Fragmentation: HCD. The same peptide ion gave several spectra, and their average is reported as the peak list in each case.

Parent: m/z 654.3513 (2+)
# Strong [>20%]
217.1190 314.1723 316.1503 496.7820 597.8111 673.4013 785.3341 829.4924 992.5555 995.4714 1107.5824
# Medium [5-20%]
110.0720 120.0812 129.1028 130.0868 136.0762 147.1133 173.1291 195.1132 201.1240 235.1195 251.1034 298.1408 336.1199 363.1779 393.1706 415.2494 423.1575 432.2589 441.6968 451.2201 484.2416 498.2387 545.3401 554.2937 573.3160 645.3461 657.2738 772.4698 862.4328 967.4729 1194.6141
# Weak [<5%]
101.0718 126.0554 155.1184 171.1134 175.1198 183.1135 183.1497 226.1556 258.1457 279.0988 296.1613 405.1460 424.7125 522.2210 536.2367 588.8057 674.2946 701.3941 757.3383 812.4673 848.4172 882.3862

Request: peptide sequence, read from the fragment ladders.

The precursor ion at m/z 654.3513 carries charge 2+, so its neutral mass is 1306.688 Da.

y ions: C-terminus first, starting mass water plus a proton (19.018):
y1 147.1133: +128.0955 = K
y3 432.2589: +285.1456 = tentatively E + R, or V + W, order unknown
y4 545.3401: +113.0812 = L/I
y5 673.4013: +128.0612 = Q
y6 772.4698: +99.0685 = V
y7 829.4924: +57.0226 = G
y8 992.5555: +163.0631 = Y
y9 1107.5824: +115.0269 = D
y10 1194.6141: +87.0317 = S
Beyond the last y ion, up to the whole peptide (MH+): 113.08 = L/I

b-ion ladder, read starting at the N-terminus, from a single proton (1.007):
b2 201.1240: +200.1167 = tentatively L/I + S, or T + V, order unknown
b3 316.1503: +115.0263 = D
b5 536.2367: +220.0864 = tentatively G + Y, order unknown

So far the sequence reads LSDYGVQL{285.1456}K, with masses in place of the unread parts. Read L as L or I.

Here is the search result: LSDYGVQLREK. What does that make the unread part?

The gap of 285.1456 is RE, calculated 285.144.
Whole peptide: calculated 1306.688 Da, measured 1306.688.

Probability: 0.99
Annotation:
* 147.11 = y1
* 432.26 = y3
* 545.34 = y4
* 673.40 = y5
* 772.47 = y6
* 829.49 = y7
* 415.25 = y7²⁺
* 992.56 = y8
* 496.78 = y8²⁺
* 1107.58 = y9
* 554.29 = y9²⁺
* 1194.61 = y10
* 597.81 = y10²⁺
* 201.12 = b2
* 316.15 = b3
* 536.24 = b5
* 129.10 = y1-H2O
* 130.09 = y1-NH3
* 258.15 = y2-H2O
* 812.47 = y7-NH3
* 588.81 = y10-H2O²⁺
* 183.11 = b2-H2O
* 298.14 = b3-H2O
* 173.13 = a2
* 645.35 = precursor-H2O²⁺
* 251.10 = int(DY-CO)
* 279.10 = int(DY)
* 336.12 = int(DYG)
* 423.16 = int(SDYG)
* 101.07 = Q immonium
* 136.08 = Y immonium